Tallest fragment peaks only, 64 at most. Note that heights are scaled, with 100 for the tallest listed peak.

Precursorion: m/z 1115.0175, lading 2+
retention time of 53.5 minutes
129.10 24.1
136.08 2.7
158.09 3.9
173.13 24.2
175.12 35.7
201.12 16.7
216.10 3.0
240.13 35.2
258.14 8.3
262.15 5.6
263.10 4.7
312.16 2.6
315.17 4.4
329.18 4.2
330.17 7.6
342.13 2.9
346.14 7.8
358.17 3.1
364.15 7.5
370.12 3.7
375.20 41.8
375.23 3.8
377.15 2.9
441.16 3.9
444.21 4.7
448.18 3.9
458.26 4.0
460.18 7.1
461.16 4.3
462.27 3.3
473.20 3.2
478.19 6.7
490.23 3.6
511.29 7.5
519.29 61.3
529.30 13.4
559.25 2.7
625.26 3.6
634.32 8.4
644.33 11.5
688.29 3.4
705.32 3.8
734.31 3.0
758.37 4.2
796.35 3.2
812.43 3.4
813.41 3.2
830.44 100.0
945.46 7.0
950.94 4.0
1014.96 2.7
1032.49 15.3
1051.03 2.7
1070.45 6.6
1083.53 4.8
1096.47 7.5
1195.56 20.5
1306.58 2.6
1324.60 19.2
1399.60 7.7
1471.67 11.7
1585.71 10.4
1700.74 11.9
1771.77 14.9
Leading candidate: TVEKADNFEYSDPVDGSISR
Conf.: very high, 99%
Mods: none
Formula: C95H145N25O37
Share of listed intensity explained: 75%
Protein: Phosphoglucomutase-1 (PGM1, P36871)
Position in protein: 467-486
Organism: Homo sapiens
Precursor neutral mass: 2228.020 Da
Order not shown by the fragments: T1-V2, P13-V14
Annotation: y_1 (175.12), y_2 (262.15), y_3 (375.23), y_4 (462.27), y_5 (519.29), y_6 (634.32), y_8 (830.44), y_9 (945.46), y_10 (1032.49), y_11 (1195.56), y_12 (1324.60), y_13 (1471.67), y_14 (1585.71), y_15 (1700.74), y_16 (1771.77), y_18++ (1014.96), b_2 (201.12), b_3 (330.17), b_4 (458.26), b_5 (529.30), b_6 (644.33), b_7 (758.37), b_12 (1399.60), y_1-NH3 (158.09), y_8-H2O (812.43), y_8-NH3 (813.41), y_12-H2O (1306.58), b_3-H2O (312.16), b_5-H2O (511.29), a_2 (173.13), internal-EK-H2O (240.13), internal-EK (258.14), internal-KAD (315.17), internal-EKA (329.18), internal-DNF (377.15), internal-EKAD (444.21), internal-ADNF (448.18), immonium Y (136.08)

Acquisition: The sample derives from Homo sapiens. Sample details: clinical group: histologically normal; time: adult; material: gallbladder; extract: basic reversed-phase peptide fractionation; method: basic reversed-phase fractionation, LTQ Orbitrap Elite; fraction: 19. Fragmentation = HCD.